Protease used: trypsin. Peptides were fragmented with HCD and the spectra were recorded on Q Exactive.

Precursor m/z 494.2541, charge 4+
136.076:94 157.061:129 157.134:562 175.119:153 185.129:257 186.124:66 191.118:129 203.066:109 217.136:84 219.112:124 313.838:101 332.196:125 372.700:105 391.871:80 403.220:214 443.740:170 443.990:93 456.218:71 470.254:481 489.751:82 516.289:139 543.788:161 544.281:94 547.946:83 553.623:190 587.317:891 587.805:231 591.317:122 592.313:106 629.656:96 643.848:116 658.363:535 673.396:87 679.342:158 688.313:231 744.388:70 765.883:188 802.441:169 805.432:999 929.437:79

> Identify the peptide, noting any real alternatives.
SDLKDEISFHEEQIKR 99%

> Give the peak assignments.
175.119 y1 | 203.066 b2 | 313.838 y7^3+ | 391.871 y9^3+ | 443.740 y14^4+ | 443.990 y14^4+ 13C | 470.254 y7^2+ | 489.751 precursor-H2O^4+ | 543.788 y8^2+ | 553.623 y13^3+ | 591.317 y14^3+ | 629.656 y15^3+ | 643.848 y10^2+ | 673.396 y5 | 688.313 b6 | 765.883 y12^2+ | 802.441 y6